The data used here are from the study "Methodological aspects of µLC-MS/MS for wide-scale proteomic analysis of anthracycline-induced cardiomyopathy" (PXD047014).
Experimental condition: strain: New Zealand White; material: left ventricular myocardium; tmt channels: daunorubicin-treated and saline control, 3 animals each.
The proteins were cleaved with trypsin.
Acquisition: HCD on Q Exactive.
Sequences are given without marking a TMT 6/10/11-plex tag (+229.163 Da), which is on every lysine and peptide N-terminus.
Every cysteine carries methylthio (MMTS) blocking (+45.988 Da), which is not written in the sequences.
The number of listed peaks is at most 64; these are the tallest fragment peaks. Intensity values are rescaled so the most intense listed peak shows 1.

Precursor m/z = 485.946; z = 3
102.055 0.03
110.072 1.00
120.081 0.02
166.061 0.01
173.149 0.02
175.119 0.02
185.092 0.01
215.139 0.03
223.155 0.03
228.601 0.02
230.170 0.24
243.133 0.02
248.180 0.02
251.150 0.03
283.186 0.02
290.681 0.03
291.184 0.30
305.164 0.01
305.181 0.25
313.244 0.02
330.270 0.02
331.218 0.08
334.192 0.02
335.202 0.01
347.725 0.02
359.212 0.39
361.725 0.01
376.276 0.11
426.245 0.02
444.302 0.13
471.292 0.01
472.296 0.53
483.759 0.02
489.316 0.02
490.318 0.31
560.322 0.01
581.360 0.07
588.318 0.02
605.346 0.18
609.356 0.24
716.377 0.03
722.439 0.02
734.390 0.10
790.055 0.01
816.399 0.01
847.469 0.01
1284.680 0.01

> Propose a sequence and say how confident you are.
{"EIHLEN[+0.9840]NK": "99%"}

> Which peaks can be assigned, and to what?
110.072 is H immonium, 472.296 is b2, 359.212 is b1, 490.318 is y2, 305.181 is b3++, 609.356 is b3, 230.170 is cleaved tag, 605.346 is y3, 444.302 is a2, 376.276 is y1, 734.390 is y4, 331.218 is a1, 581.360 is a3, 716.377 is y4-H2O, 215.139 is internal LE-CO, 102.055 is E immonium, 223.155 is internal IH-CO, 251.150 is internal IH, 722.439 is b4, 588.318 is y3-NH3, 426.245 is b5++, 243.133 is internal LE, 483.759 is b6++, 361.725 is b4++, 847.469 is y5